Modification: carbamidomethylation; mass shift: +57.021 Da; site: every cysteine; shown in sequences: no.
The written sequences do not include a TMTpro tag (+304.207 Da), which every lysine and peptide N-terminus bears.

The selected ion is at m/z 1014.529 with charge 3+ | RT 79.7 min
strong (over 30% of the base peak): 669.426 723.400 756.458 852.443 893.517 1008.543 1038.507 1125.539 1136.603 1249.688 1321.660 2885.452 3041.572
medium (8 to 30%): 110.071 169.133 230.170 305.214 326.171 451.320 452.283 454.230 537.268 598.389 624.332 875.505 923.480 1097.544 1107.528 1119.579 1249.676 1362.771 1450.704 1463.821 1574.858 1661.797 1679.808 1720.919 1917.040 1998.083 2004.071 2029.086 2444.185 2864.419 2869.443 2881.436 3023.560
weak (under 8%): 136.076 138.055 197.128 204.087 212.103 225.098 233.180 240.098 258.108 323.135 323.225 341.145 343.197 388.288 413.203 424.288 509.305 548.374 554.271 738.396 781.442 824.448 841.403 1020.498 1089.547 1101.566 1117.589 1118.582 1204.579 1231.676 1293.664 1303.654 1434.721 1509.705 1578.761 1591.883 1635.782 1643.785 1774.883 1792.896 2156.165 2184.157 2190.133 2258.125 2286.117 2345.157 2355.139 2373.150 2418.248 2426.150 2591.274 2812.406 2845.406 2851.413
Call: FGDVEADSPVEQTIIQDHSAFK
Confidence in the match: 0.99
Mods: only the fixed ones
Formula: C123[13C]14H211N29[15N]4O44
Calculated mass: 3040.5639 Da
Share of listed intensity explained: 80%
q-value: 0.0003
From protein: Dmx-like 2 (Dmxl2, F1M3W5)
Taxon: Rattus norvegicus
Order not fixed by the main ion series: P9-V10
Identified fragments: 451.32 is y1, 598.39 is y2, 669.43 is y3, 756.46 is y4, 893.52 is y5, 1008.54 is y6, 1136.60 is y7, 1249.69 is y8, 1362.77 is y9, 1463.82 is y10, 1591.88 is y11, 1720.92 is y12, 1917.04 is y14, 2004.07 is y15, 2190.13 is y17, 2418.25 is y19, 452.28 is b1, 509.31 is b2, 624.33 is b3, 723.40 is b4, 852.44 is b5, 923.48 is b6, 1038.51 is b7, 1125.54 is b8, 1321.66 is b10, 1450.70 is b11, 1578.76 is b12, 1679.81 is b13, 1792.90 is b14, 2286.12 is b18, 2373.15 is b19, 2444.19 is b20, 2591.27 is b21, 875.51 is y5-H2O, 1118.58 is y7-H2O, 1119.58 is y7-NH3, 1231.68 is y8-H2O, 1574.86 is y11-NH3, 1020.50 is b7-H2O, 1107.53 is b8-H2O, 1204.58 is b9-H2O, 1303.65 is b10-H2O, 1661.80 is b13-H2O, 1774.88 is b14-H2O, 2355.14 is b19-H2O, 424.29 is a1, 824.45 is a5, 1097.54 is a8, 1293.66 is a10, 2258.13 is a18, 2345.16 is a19, 3041.57 is prec, 169.13 is PV-CO internal, 197.13 is PV internal, 225.10 is HS internal, 240.10 is EQ-H2O internal, 258.11 is EQ internal, 326.17 is PVE internal, 343.20 is QTI internal, 413.20 is SPVE internal, 454.23 is PVEQ internal, 110.07 is immonium H, 305.21 is whole tag

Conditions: organism=Rattus norvegicus. Sample conditions: material: hippocampus; time: young adult (8 weeks old at start); tmt mix: ethanol gavage and water gavage rats; fraction: 18. Digestion of the proteins employed trypsin. Tandem mass spectra were obtained on Q Exactive HF.